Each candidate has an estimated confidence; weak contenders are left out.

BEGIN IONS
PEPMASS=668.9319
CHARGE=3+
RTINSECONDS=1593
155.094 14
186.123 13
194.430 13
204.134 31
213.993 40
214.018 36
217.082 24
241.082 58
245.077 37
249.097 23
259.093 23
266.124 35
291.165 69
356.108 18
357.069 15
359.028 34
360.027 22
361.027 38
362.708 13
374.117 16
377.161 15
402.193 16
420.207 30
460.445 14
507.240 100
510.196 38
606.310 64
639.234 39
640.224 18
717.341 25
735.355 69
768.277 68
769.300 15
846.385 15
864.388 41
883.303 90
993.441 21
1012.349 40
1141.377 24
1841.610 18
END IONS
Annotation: {"y2 +GK": 204.134, "y3 +S": 291.165, "y4 +E": 420.207, "y5 +S": 507.240, "y6 +V": 606.310, "y7 +E": 735.355, "y8 +E": 864.388, "y9 +E": 993.441, "b2 +HQ": 266.124, "b4 +ED": 510.196, "b5 +E": 639.234, "b6 +E": 768.277, "b7 +D": 883.303, "b8 +E": 1012.349, "b9 +E": 1141.377, "y2-H2O": 186.123, "y4-H2O": 402.193, "y7-H2O": 717.341, "y8-H2O": 846.385, "b2-NH3": 249.097, "b3-H2O": 377.161, "int(SE)": 217.082, "int(EE-H2O)": 241.082, "int(ED)": 245.077, "int(EE)": 259.093, "int(EDE-H2O)": 356.108, "int(EDE)": 374.117}
Leading candidate: HQEDEEDEEEEVSESGK (prob. 99%)
Formula: C78H117N21O41 | Monoisotopic mass: 2003.7716 Da | Intensity explained: 78% | Bonds covered: 13 of 16 | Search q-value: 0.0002 | Residues the ladder does not order: H1-Q2, E3-D4, G16-K17

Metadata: Species listed for the study: Bos taurus and Mus musculus. Sample details: material: retina serial section; section number: 5. Protease for the digest: trypsin. Instrument used: Q Exactive HF. Fragmentation used: HCD.